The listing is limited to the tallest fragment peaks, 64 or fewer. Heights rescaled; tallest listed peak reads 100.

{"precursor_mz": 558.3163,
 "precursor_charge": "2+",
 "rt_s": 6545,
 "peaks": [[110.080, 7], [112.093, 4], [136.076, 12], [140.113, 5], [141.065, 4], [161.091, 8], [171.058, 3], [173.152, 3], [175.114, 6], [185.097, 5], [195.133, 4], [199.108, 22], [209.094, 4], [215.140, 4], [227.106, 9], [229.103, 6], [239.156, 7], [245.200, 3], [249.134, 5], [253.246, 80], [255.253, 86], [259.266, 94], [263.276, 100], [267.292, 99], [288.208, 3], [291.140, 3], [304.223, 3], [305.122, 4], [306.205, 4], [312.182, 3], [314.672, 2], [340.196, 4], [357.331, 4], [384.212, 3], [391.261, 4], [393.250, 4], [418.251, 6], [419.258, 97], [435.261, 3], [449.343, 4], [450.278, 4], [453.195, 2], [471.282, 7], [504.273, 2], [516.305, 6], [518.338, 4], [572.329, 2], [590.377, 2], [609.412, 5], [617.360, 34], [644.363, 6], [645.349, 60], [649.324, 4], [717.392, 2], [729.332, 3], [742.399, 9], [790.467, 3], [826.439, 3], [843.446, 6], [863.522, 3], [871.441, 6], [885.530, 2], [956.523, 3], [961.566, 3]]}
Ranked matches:
- [TMTpro]-NPEPELL	good
Mods: a TMTpro tag on the N-terminus | Molecular formula: C44[13C]7H83N9[15N]2O16 | Cleavages seen: 5 of 6 | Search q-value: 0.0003 | Measured neutral mass: 1114.618 Da | Termini: one end was not made by the enzyme | Residues whose order the peaks leave open: none
Assignments:
b1	419.258
b3	645.349
a3	617.360
b4	742.399
y4	471.282
a5	843.446
b5	871.441
b2	516.305
a1	391.261
internal-PEPE	453.195

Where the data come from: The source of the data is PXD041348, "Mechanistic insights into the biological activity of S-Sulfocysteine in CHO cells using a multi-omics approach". In terms of species, the sample is from Cricetulus griseus. The sample: run type: fraction series; strain: CHO-K1 GS; material: cells; extract: tryptic peptides, high pH reversed-phase fraction; fraction: fraction 1. The peptides result from digestion with trypsin. Source instrument: timsTOF Pro.